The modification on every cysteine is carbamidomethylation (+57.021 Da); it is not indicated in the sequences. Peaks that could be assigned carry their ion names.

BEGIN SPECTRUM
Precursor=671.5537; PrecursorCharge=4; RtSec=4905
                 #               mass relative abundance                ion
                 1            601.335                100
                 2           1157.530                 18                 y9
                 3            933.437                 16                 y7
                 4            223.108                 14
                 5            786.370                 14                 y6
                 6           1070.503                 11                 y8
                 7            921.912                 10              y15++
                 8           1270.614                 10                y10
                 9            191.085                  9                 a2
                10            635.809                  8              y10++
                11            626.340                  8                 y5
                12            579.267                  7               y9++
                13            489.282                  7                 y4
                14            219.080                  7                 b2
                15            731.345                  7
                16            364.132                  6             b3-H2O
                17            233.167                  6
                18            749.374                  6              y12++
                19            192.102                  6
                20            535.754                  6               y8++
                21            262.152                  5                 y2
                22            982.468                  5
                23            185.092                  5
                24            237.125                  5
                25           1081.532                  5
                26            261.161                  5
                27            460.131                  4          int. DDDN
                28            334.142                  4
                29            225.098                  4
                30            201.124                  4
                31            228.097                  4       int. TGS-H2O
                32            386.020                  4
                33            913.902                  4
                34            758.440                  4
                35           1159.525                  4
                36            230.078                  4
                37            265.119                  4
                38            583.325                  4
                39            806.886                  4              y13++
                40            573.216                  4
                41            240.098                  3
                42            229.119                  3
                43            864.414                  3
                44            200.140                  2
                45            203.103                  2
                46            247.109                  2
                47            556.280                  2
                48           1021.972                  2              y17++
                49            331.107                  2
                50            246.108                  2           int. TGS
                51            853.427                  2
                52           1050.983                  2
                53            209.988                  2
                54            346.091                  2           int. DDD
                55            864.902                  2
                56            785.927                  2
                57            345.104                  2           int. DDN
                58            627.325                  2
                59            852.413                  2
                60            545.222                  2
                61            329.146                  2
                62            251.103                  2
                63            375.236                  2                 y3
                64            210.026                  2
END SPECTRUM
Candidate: MSYTTGSIDDDNILSHFCHNISR
Conf.: firm
Next best: none
Calculated monoisotopic mass: 2682.1802 Da
Precursor mass error: +2.0 ppm
Explained intensity: 41%
Source protein: Glucose-6-phosphate 1-dehydrogenase (BN1205_013670, A0A0F7USN9)
Measured neutral mass: 2682.186 Da
Order not fixed by the main ion series: M1-S2, Y3-G6, S7-I8, N12-I13, S22-R23

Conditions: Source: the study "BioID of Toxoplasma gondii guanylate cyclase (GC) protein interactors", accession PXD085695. Sample origin: Toxoplasma gondii RH. Tachyzoites grown in HFF with 160 µM biotin for 18 h, lysed in RIPA; streptavidin magnetic bead capture, stringent washes, on-bead trypsin digestion; nanoLC-MS/MS on CSH C18 (2 h gradient), Q Exactive HF. Conditions of this sample: strain: RH; material: tachyzoites (purified from human foreskin fibroblasts); treatment: biotin 160 µM; time: 18 h; medium: D10 medium on human foreskin fibroblasts; extract: streptavidin pull-down of biotinylated proteins, on-bead trypsin digest. Digested with trypsin.